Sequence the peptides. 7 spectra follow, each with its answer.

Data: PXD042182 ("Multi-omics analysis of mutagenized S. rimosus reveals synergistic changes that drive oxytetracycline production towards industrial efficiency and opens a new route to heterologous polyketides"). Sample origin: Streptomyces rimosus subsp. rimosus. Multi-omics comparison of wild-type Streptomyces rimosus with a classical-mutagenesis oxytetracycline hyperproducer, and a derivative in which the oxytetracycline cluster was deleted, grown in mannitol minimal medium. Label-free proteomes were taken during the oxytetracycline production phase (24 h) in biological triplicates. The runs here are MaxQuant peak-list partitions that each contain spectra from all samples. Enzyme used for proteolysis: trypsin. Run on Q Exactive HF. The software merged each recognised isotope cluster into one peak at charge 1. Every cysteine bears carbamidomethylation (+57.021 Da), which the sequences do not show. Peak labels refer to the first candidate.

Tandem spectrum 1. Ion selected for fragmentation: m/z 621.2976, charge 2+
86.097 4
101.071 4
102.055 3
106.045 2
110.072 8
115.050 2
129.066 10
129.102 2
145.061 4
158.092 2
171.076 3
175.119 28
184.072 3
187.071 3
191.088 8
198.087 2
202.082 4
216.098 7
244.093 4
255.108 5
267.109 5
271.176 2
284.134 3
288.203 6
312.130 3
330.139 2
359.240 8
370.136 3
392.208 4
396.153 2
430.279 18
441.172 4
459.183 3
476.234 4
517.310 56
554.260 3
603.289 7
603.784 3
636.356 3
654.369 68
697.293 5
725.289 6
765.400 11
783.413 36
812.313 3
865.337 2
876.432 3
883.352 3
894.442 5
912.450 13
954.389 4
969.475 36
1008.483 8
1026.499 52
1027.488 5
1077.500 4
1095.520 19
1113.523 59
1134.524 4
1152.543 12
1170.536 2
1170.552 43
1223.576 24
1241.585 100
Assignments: 86.097 is immonium L/I, 101.071 is a2, 102.055 is immonium E, 110.072 is immonium H, 115.050 is internal-GG, 129.066 is b2, 145.061 is internal-GS, 158.092 is y1-NH3, 175.119 is y1, 184.072 is internal-GSG-H2O, 187.071 is internal-GE, 198.087 is b3-H2O, 202.082 is internal-GSG, 216.098 is b3, 244.093 is internal-GGE, 255.108 is b4-H2O, 267.109 is internal-EH, 271.176 is y2-NH3, 288.203 is y2, 312.130 is b5-H2O, 330.139 is b5, 359.240 is y3, 392.208 is y7(2+), 396.153 is internal-EEH, 430.279 is y4, 441.172 is b6-H2O, 459.183 is b6, 476.234 is y9-H2O(2+), 517.310 is y5, 636.356 is y6-H2O, 654.369 is y6, 697.293 is a8, 725.289 is b8, 765.400 is y7-H2O, 783.413 is y7, 812.313 is b9, 865.337 is b10-H2O, 883.352 is b10, 894.442 is y8-H2O, 912.450 is y8, 954.389 is b11, 969.475 is y9, 1008.483 is y10-H2O, 1026.499 is y10, 1095.520 is y11-H2O, 1113.523 is y11, 1152.543 is y12-H2O, 1170.552 is y12, 1241.585 is precursor
Candidate: AGSGGEEHSAALR [near certain]
PTMs: none; Theoretical neutral mass: 1240.5796 Da; Cleavages seen: 12 of 12; Protein match: NADH-quinone oxidoreductase subunit M (nuoM, A0ABY3Z3H5); Location: 170-182; Stretches of unproven order: none

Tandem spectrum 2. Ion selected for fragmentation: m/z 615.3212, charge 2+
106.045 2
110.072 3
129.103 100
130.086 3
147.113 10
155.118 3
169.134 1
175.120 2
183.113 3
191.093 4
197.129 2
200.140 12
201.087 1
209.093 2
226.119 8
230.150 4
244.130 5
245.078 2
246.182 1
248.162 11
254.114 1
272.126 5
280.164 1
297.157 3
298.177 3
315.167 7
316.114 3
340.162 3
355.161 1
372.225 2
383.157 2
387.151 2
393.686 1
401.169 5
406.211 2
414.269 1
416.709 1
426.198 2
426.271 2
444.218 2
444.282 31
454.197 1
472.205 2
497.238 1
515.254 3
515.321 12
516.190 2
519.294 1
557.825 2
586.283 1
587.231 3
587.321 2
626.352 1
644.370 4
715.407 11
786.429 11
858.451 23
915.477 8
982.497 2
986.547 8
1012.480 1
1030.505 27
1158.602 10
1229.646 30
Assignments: 129.103 is y1-H2O, 130.086 is y1-NH3, 147.113 is y1, 169.134 is internal-PV-CO, 183.113 is b2-NH3, 197.129 is internal-PV, 200.140 is b2, 201.087 is internal-EA, 230.150 is y2-H2O, 244.130 is internal-KD, 245.078 is internal-DE, 248.162 is y2, 254.114 is internal-EAA-H2O, 272.126 is internal-EAA, 297.157 is b3-H2O, 298.177 is internal-PVT, 315.167 is b3, 316.114 is internal-DEA, 387.151 is internal-DEAA, 393.686 is b8(2+), 401.169 is internal-EAAE, 426.198 is b4-H2O, 426.271 is y4-H2O, 444.218 is b4, 444.282 is y4, 497.238 is b5-H2O, 515.254 is b5, 515.321 is y5, 586.283 is b6, 626.352 is y6-H2O, 644.370 is y6, 715.407 is y7, 786.429 is y8, 915.477 is y9, 982.497 is b10, 1012.480 is y10-H2O, 1030.505 is y10, 1158.602 is y11, 1229.646 is precursor
Candidate: AKDEAAEAPVTK [near certain]
PTMs: none; Theoretical neutral mass: 1228.6299 Da; Cleavages seen: 10 of 11; Protein match: D-alanyl-D-alanine carboxypeptidase DacF (dacF, A0ABY3Z4N3); Location: 151-162; Stretches of unproven order: P9-V10

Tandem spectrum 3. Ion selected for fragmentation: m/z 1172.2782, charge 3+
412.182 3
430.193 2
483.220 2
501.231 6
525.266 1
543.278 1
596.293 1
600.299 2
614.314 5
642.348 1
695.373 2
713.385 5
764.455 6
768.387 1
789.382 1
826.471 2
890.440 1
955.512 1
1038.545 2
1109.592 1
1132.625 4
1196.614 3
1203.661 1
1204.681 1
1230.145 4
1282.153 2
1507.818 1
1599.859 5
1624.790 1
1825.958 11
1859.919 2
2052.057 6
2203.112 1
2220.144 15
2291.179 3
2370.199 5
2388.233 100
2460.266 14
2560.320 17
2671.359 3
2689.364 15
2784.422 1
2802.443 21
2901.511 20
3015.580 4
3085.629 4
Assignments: 412.182 is b5-H2O, 430.193 is b5, 483.220 is b6-H2O, 501.231 is b6, 614.314 is b7, 695.373 is b8-H2O, 713.385 is b8, 764.455 is y7, 826.471 is b9, 955.512 is b10, 1038.545 is b11-H2O, 1109.592 is b12-H2O, 1132.625 is y11, 1203.661 is y12, 1230.145 is y25(2+), 1599.859 is y16, 1825.958 is y18, 2052.057 is y20, 2203.112 is y22-NH3, 2220.144 is y22, 2291.179 is y23, 2388.233 is y24, 2560.320 is y26, 2671.359 is y27-H2O, 2689.364 is y27, 2784.422 is y28-H2O, 2802.443 is y28, 2901.511 is y29, 3085.629 is y31
Candidate: ASEAAAIVLETAPAPAPEPEPVAEAPAAEPAPARPR [very likely]
PTMs: none; Theoretical neutral mass: 3513.8104 Da; Cleavages seen: 16 of 35; Protein match: Ribonuclease E (rne, A0ABY3Z6B9); Location: 1119-1154; Stretches of unproven order: A1-A5, P15-A16, P17-E18, P19-E20, P21-E24, P26-E29, P30-R36

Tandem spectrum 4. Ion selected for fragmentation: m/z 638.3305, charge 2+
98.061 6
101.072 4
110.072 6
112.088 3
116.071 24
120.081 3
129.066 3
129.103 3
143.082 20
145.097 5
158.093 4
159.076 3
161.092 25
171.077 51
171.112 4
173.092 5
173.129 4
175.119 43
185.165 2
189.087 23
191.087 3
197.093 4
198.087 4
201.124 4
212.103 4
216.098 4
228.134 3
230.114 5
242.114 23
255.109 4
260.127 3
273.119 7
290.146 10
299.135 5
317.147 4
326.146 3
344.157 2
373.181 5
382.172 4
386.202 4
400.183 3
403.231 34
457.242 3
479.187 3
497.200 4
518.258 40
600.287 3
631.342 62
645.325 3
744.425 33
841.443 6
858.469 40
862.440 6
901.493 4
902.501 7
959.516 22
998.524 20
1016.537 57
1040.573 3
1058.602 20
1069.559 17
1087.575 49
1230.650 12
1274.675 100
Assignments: 101.072 is internal-AG-CO, 112.088 is immonium R-NH3, 129.066 is internal-AG, 145.097 is internal-TA-CO, 158.093 is y1-NH3, 159.076 is internal-GT, 161.092 is a2, 171.077 is b2-H2O, 173.092 is internal-TA, 175.119 is y1, 189.087 is b2, 198.087 is internal-TN-H2O, 212.103 is internal-TAG-H2O, 216.098 is internal-TN, 228.134 is internal-NL, 230.114 is internal-TAG, 242.114 is b3-H2O, 260.127 is b3, 273.119 is y2-NH3, 290.146 is y2, 299.135 is b4-H2O, 317.147 is b4, 344.157 is internal-AGTN, 386.202 is y3-NH3, 400.183 is b5-H2O, 403.231 is y3, 518.258 is y4, 631.342 is y5, 645.325 is b7, 744.425 is y6, 841.443 is y7-NH3, 858.469 is y7, 959.516 is y8, 998.524 is y9-H2O, 1016.537 is y9, 1069.559 is y10-H2O, 1087.575 is y10
Candidate: STAGTNLLDIDR [near certain]
PTMs: none; Theoretical neutral mass: 1274.6466 Da; Cleavages seen: 10 of 11; Protein match: Methionine aminopeptidase (map1, A0ABY3YWT7); Location: 31-42; Stretches of unproven order: S1-T2

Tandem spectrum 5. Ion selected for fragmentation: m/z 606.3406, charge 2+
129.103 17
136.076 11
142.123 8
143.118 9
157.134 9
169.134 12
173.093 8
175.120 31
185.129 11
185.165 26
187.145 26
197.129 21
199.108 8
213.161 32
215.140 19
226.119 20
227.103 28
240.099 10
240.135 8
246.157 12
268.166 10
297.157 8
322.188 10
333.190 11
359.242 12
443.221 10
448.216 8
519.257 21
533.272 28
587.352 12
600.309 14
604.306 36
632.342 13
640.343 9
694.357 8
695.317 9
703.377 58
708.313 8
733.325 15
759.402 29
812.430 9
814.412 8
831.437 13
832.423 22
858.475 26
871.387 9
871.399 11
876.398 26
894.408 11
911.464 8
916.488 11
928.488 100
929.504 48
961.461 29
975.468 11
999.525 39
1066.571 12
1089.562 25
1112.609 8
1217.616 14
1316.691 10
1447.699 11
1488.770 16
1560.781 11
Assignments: 175.120 is y1, 185.165 is a2, 213.161 is b2, 246.157 is y2, 268.166 is internal-VAP, 297.157 is internal-APQ, 333.190 is y3, 448.216 is y4, 519.257 is y5, 632.342 is y6, 703.377 is y7, 814.412 is y8-NH3, 831.437 is y8, 911.464 is y9-NH3, 928.488 is y9, 999.525 is y10
Candidate: IVAPQALADSAR [near certain]
PTMs: none; Theoretical neutral mass: 1210.6670 Da; Cleavages seen: 10 of 11; Protein match: WYL domain-containing protein (SRIMR7_33460, A0ABY3ZF57); Location: 293-304; Stretches of unproven order: I1-V2

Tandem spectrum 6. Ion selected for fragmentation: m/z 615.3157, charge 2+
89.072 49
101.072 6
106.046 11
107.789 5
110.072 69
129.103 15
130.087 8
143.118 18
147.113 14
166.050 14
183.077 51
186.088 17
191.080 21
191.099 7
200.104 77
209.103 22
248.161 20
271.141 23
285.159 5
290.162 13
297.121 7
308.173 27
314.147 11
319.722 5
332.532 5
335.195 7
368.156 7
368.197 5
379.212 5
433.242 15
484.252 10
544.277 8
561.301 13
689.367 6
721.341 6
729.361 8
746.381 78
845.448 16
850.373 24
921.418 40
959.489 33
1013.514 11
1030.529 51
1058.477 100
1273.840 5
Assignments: 101.072 is immonium Q, 129.103 is y1-H2O, 130.087 is y1-NH3, 147.113 is y1, 183.077 is b2-NH3, 186.088 is internal-AN, 200.104 is b2, 248.161 is y2, 271.141 is b3, 285.159 is internal-ANV, 314.147 is internal-QAN, 368.156 is b4-NH3, 433.242 is y4, 484.252 is b5, 544.277 is y5-NH3, 561.301 is y5, 729.361 is y7-NH3, 746.381 is y7, 845.448 is y8, 959.489 is y9, 1030.529 is y10
Candidate: AQANVGQQNATK [near certain]
PTMs: none; Theoretical neutral mass: 1228.6160 Da; Cleavages seen: 8 of 11; Protein match: Leucine-binding protein domain-containing protein (SRIMR7_31145, A0ABY3Z8K0); Location: 90-101; Stretches of unproven order: A1-Q2, G6-Q7, N9-A10

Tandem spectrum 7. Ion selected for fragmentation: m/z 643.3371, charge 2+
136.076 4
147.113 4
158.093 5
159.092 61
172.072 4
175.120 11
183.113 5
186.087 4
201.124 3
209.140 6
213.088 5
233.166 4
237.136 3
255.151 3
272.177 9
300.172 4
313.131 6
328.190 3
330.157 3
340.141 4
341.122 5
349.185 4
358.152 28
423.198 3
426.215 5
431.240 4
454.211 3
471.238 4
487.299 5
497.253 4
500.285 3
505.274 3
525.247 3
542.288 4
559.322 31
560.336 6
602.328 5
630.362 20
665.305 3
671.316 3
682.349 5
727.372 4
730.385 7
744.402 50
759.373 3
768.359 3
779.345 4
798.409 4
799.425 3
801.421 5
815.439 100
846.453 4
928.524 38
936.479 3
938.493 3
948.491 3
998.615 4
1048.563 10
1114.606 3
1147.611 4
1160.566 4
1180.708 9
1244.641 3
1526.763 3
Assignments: 158.093 is y1-NH3, 159.092 is immonium W, 172.072 is b2, 175.120 is y1, 183.113 is internal-LS-H2O, 186.087 is internal-AN, 201.124 is internal-LS, 272.177 is internal-WL-CO, 300.172 is internal-WL, 330.157 is a3, 340.141 is b3-H2O, 341.122 is b3-NH3, 349.185 is y3, 358.152 is b3, 454.211 is b4-NH3, 471.238 is b4, 525.247 is b5-NH3, 559.322 is y5, 630.362 is y6, 727.372 is y7-NH3, 744.402 is y7, 798.409 is y8-NH3, 815.439 is y8, 928.524 is y9, 1114.606 is y10
Candidate: GNWLANAPLSSR [near certain]
PTMs: none; Theoretical neutral mass: 1284.6575 Da; Cleavages seen: 8 of 11; Protein match: NAD/NADP-dependent betaine aldehyde dehydrogenase (betB1, A0ABY3Z0Z9); Location: 35-46; Stretches of unproven order: G1-N2, P8-L9